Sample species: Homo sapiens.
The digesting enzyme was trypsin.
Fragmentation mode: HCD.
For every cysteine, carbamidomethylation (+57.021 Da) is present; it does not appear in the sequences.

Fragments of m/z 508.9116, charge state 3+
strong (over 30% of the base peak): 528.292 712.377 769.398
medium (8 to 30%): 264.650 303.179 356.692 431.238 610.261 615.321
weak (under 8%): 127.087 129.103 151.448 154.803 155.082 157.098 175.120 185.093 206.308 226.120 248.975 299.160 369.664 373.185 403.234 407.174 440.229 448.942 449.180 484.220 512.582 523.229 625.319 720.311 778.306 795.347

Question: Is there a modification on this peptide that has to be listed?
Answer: Nope.

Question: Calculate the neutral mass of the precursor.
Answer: 1523.713 Da [(m/z − 1.00728) × 3].

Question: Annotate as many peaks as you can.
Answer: 528.29: y5; 769.40: y8; 712.38: y7; 264.65: y5++; 615.32: y6; 303.18: y3; 431.24: y4; 610.26: b8-H2O; 356.69: y7++; 795.35: b10-H2O; 157.10: PS-CO internal; 127.09: a2; 175.12: y1; 226.12: PQ internal; 440.23: y9-H2O++; 299.16: y6-H2O++; 155.08: b2; 484.22: b6; 185.09: PS internal; 523.23: b7-H2O

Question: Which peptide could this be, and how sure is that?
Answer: GPGGSQGSQGPSPQGAR
ID confidence: 99%